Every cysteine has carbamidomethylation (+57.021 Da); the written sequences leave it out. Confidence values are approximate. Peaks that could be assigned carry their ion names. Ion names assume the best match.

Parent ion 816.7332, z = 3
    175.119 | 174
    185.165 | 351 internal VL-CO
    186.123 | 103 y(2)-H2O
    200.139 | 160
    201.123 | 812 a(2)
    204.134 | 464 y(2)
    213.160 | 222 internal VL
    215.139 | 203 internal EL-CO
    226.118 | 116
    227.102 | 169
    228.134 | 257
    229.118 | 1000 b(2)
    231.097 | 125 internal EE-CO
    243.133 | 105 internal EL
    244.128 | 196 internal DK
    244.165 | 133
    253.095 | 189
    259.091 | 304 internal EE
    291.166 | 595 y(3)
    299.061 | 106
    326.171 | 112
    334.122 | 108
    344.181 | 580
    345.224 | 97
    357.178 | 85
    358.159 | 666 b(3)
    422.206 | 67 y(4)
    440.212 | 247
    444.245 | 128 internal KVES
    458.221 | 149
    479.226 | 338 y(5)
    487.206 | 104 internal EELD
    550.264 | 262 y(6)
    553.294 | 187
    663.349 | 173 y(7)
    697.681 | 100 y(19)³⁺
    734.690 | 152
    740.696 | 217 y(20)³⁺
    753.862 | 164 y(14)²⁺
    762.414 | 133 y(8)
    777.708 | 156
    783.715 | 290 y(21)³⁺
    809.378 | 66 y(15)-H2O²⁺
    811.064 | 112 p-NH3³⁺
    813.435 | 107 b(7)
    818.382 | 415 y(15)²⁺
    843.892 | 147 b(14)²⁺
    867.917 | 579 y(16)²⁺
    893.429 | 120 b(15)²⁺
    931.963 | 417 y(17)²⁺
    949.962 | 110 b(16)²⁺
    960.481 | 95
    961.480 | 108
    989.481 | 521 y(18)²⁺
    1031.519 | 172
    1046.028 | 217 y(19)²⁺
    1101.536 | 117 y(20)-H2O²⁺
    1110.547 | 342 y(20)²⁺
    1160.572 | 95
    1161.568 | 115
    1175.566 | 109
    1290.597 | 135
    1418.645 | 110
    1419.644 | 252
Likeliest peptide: VEELDKVESQEREDVLAGMSGK (confidence 99%)
Formula: C101H170N28O40S; Precursor error: -2.9 ppm; Share of listed intensity explained: 70%; Bond coverage: 15 of 21; Protein: DNA topoisomerase 2-beta (TOP2B, Q02880)

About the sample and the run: Material from Homo sapiens was analysed. Recorded for this sample: clinical group: rheumatoid arthritis; material: CD14+ monocytes; treatment: tocilizumab; time: 4 months; method: LC-MS/MS Q Exactive. Fragmentation was done with HCD.